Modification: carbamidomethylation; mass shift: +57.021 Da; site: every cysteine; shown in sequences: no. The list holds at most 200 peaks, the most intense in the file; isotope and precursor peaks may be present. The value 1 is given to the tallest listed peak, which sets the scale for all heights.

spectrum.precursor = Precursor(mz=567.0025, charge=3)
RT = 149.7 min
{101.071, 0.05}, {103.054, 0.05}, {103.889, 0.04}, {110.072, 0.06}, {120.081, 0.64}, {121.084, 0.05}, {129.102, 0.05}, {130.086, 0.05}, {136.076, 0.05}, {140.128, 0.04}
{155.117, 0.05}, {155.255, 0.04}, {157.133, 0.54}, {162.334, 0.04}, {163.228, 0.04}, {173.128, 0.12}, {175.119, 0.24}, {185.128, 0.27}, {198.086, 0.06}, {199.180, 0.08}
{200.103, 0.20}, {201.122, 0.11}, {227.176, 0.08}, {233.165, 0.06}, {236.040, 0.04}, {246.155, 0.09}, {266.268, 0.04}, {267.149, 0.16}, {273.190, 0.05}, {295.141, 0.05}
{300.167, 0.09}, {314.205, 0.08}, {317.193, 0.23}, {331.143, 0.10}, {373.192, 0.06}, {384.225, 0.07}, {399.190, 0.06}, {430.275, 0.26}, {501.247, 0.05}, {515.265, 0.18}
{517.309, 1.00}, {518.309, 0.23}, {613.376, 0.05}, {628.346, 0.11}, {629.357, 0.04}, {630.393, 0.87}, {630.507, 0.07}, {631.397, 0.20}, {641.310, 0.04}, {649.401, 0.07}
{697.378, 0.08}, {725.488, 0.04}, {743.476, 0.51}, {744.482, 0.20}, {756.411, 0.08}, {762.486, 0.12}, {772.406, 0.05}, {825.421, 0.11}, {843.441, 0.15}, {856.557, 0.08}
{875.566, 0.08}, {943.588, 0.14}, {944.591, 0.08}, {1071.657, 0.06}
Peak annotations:
* 101.071 = immonium Q
* 157.133 = a2
* 173.128 = internal-SL-CO
* 175.119 = y1
* 185.128 = b2
* 199.180 = internal-LL-CO
* 200.103 = internal-AQ
* 201.122 = internal-SL
* 227.176 = internal-LL
* 246.155 = y2
* 300.167 = y3-NH3
* 314.205 = internal-SLL
* 317.193 = y3
* 331.143 = internal-AQM
* 373.192 = internal-QMI
* 384.225 = b4
* 430.275 = y4
* 501.247 = internal-QMIQ
* 515.265 = b5
* 517.309 = y5
* 518.309 = y5 isotope
* 613.376 = y6-NH3
* 628.346 = b6
* 630.393 = y6
* 631.397 = y6 isotope
* 743.476 = y7
* 744.482 = y7 isotope
* 756.411 = b7
* 825.421 = b8-H2O
* 843.441 = b8
* 856.557 = y8
* 943.588 = y9
* 944.591 = y9 isotope
* 1071.657 = y10
Leading candidate: AIAQMIQSLLLSLAAR [99%]
Mods: none
Mass error: -0.3 ppm
Explained intensity: 75%
Cleavages seen: 13 of 15
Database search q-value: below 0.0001
Source protein: RasGEF domain family, member 1A (Rasgef1a, A0A0N4SVR5)
Residues: 178-193
Species: Mus musculus
Residues the ladder does not order: A1-I2, A3-Q4

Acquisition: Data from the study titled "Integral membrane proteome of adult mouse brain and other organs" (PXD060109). The sample was obtained from Mus musculus. Sample details: genotype: wild type; material: forebrain; extract: integral membrane fraction (carbonate-extracted); time: adult. Proteins were cut into peptides with trypsin.